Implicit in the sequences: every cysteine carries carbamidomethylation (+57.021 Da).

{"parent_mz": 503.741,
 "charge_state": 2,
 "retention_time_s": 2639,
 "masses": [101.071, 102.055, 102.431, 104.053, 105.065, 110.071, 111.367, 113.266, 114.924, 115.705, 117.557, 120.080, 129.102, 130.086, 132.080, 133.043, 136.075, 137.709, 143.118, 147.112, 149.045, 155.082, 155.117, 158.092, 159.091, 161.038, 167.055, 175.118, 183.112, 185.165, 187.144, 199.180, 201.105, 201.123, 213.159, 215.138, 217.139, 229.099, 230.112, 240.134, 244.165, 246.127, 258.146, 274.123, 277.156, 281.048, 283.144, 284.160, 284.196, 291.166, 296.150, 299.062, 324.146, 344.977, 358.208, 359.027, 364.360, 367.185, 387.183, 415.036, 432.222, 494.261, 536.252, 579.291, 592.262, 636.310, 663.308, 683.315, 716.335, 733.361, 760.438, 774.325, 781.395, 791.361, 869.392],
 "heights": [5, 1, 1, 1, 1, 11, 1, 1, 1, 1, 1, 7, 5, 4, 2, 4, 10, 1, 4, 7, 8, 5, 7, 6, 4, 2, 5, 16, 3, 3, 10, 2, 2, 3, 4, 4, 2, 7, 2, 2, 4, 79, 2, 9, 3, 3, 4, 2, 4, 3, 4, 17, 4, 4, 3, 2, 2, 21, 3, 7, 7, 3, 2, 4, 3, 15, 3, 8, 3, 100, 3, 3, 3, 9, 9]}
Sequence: CLPGFAGER
ID confidence: 0.99
Other candidates: nothing close
Chemical formula: C43H67N13O13S | Calculated monoisotopic mass: 1005.4702 Da | Intensity explained: 53% | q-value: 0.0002 | From protein: Neurogenic locus notch homolog protein 2 (NOTCH2, Q04721) | Residues: 1252-1260 | Species: Homo sapiens | Precursor neutral mass: 1005.467 Da | Order taken from the database: C1-L2, A6-E8
Interpreted peaks:
m/z 175.118: y1+
m/z 432.222: y4+
m/z 579.291: y5+
m/z 636.310: y6+
m/z 733.361: y7+
m/z 367.185: y7++
m/z 274.123: b2+
m/z 158.092: y1-NH3+
m/z 716.335: y7-NH3+
m/z 133.043: a1+
m/z 246.127: a2+
m/z 155.082: int. PG
m/z 102.055: E immonium
m/z 120.080: F immonium

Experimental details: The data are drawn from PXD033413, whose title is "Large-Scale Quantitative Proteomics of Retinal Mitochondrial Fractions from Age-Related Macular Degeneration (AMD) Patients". Biological source: Homo sapiens. Conditions of this sample: material: retinal pigment epithelium, organelle-enriched fraction; clinical group: no AMD (Minnesota Grading System stage 1). Proteolytic enzyme: trypsin. The instrument in this experiment was Orbitrap Fusion Lumos.